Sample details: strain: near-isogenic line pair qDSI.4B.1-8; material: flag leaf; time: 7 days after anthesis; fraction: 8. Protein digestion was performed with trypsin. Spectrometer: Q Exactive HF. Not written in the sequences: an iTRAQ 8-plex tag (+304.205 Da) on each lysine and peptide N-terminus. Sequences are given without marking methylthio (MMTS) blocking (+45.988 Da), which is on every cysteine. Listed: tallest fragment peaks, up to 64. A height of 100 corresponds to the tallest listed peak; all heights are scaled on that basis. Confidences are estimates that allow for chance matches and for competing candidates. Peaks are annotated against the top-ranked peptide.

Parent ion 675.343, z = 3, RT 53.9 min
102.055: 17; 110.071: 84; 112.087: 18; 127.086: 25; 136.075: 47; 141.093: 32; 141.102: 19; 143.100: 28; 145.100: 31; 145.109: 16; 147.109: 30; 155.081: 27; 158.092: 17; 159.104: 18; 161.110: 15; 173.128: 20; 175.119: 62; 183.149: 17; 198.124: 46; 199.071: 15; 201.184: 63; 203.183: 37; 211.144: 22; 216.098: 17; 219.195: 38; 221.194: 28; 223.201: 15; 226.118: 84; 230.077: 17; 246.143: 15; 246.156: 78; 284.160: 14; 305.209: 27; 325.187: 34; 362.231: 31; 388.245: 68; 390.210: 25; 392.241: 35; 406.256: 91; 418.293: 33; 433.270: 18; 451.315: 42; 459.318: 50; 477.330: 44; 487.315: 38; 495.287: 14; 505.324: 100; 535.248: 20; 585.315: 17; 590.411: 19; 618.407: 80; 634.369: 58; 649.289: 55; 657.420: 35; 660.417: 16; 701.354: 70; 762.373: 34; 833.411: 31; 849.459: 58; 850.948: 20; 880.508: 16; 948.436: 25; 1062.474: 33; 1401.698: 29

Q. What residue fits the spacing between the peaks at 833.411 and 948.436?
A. A gap of 115.025 fits aspartate (D), residue mass 115.027.

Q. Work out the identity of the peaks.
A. 102.055 is immonium E; 112.087 is immonium R-NH3; 158.092 is y1-NH3; 175.119 is y1; 216.098 is y4-NH3++; 246.156 is y2; 392.241 is b1; 477.330 is a2; 487.315 is b2-H2O; 505.324 is b2; 535.248 is y5; 634.369 is b3; 649.289 is y6; 762.373 is y7; 833.411 is y8; 849.459 is b5; 948.436 is y9; 1062.474 is y10

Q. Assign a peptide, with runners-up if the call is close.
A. SIESQLNDALNSSDAR (confident, 99%)

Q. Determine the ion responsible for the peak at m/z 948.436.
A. m/z 948.436, ion y9, the last 9 residues (DALNSSDAR), charge 1+.

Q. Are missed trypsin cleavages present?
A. No, none.

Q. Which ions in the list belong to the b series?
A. b1, b2, b3 and b5.

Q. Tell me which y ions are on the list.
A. y1, y2, y5, y6, y7, y8, y9 and y10.